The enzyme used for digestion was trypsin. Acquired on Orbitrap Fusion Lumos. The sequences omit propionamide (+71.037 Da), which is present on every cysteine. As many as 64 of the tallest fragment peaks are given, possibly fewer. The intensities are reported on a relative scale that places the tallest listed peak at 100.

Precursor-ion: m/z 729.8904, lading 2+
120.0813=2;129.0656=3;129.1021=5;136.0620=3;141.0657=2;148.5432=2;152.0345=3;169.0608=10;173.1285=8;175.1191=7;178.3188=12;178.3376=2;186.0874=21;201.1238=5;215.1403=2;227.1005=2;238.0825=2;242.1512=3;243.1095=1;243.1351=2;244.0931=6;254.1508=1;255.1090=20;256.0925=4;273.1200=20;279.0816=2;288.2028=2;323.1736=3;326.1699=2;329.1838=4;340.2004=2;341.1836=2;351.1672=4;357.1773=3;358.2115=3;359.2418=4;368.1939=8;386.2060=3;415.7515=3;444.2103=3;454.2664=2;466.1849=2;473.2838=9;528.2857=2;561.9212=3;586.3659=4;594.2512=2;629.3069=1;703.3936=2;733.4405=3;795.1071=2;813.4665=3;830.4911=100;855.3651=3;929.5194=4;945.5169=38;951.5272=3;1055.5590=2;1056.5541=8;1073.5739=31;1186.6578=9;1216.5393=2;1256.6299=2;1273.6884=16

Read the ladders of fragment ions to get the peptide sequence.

Converting the precursor at m/z 729.8904 (2+) to neutral mass gives 1457.766 Da.

y ions read from the C-terminal end; the starting point is water plus a proton (19.018):
y1 175.1191: +156.1013 = R
y2 288.2028: +113.0837 = L/I
y3 359.2418: +71.0390 = A
y4 473.2838: +114.0420 = N
y5 586.3659: +113.0821 = L/I
y6 733.4405: +147.0746 = F
y7 830.4911: +97.0506 = P
y8 945.5169: +115.0258 = D
y9 1073.5739: +128.0570 = Q
y10 1186.6578: +113.0839 = L/I
y11 1273.6884: +87.0306 = S
Interval from the last y ion to the full peptide (MH+): 185.09 = possibly A + N, or G + Q

b ladder, starting at 1.007 for a proton, read from the N-terminus:
b2 186.0874: +185.0801 = possibly A + N, or G + Q
b3 273.1200: +87.0326 = S
b4 386.2060: +113.0860 = L/I

Combined: [gap 185.0801]SLQDPFLNALR. These steps give only the mass of each gap. Each L may be isoleucine.

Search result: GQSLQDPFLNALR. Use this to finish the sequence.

185.0801: GQ, 185.080 by calculation
The peptide's calculated mass is 1457.763 Da.

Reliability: secure
Assignments:
- 120.0813: Imm-F
- 169.0608: b2-NH3+
- 173.1285: SL-CO internal
- 175.1191: y1+
- 186.0874: b2+
- 201.1238: SL internal
- 242.1512: LQ internal
- 244.0931: QD internal
- 255.1090: b3-H2O+
- 256.0925: b3-NH3+
- 273.1200: b3+
- 288.2028: y2+
- 329.1838: QSL internal
- 357.1773: LQD internal
- 358.2115: a4+
- 359.2418: y3+
- 368.1939: b4-H2O+
- 386.2060: b4+
- 415.7515: y7++
- 444.2103: SLQD internal
- 473.2838: y4+
- 528.2857: y9-H2O++
- 586.3659: y5+
- 733.4405: y6+
- 813.4665: y7-NH3+
- 830.4911: y7+
- 945.5169: y8+
- 1055.5590: y9-H2O+
- 1056.5541: y9-NH3+
- 1073.5739: y9+
- 1186.6578: y10+
- 1273.6884: y11+